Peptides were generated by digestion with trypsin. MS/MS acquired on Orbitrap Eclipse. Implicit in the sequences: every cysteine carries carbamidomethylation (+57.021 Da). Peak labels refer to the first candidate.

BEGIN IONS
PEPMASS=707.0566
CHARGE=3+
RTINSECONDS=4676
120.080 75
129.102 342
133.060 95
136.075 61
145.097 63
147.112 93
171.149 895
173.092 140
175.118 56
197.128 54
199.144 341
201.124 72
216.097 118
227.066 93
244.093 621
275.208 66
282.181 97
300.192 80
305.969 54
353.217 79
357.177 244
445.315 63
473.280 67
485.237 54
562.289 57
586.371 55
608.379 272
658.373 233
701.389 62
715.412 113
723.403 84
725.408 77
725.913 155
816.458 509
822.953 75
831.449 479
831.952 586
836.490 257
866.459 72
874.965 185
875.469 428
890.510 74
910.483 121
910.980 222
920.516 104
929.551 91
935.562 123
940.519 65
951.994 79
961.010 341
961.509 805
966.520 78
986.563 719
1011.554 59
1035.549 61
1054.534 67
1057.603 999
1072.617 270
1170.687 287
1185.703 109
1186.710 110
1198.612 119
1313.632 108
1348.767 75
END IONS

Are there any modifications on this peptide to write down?
No, none to report.

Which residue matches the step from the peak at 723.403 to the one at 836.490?
They sit 113.087 apart, and that matches leucine or isoleucine (L/I) (residue mass 113.084).

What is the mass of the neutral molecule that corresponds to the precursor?
2118.148 Da, from (m/z − 1.00728) × 3.

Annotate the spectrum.
y1+ at 147.11, y2+ at 275.21, y4+ at 445.32, y5+ at 608.38, y6+ at 723.40, y7+ at 836.49, y8+ at 935.56, y9+ at 1072.62, y10+ at 1185.70, y11+ at 1348.77, y12++ at 725.41, y14++ at 831.45, y15++ at 874.97, y16++ at 910.48, y17++ at 961.01, b2+ at 199.14, b3+ at 300.19, y1-H2O+ at 129.10, y15-NH3++ at 866.46, y17-H2O++ at 951.99, b3-H2O+ at 282.18, b4-H2O+ at 353.22, a2+ at 171.15, int. TASP at 357.18, Imm-Y at 136.08, y14++ isotope at 831.95, y16++ isotope at 910.98, y10+ isotope at 1186.71

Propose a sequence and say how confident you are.
VVTASPDTYLHVIDYGLKK
Assignment confidence: very strong, 99%

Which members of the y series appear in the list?
y1, y2, y4, y5, y6, y7, y8, y9, y10, y11, y12, y14, y15, y16 and y17.

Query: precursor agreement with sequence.
The m/z calculates to 707.0526, so the error is +5.6 ppm.

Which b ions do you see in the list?
b2 and b3.

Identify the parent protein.
Formate-nitrite transporter 1 (TGME49_209800, A0A125YSC7), residues 2 to 20.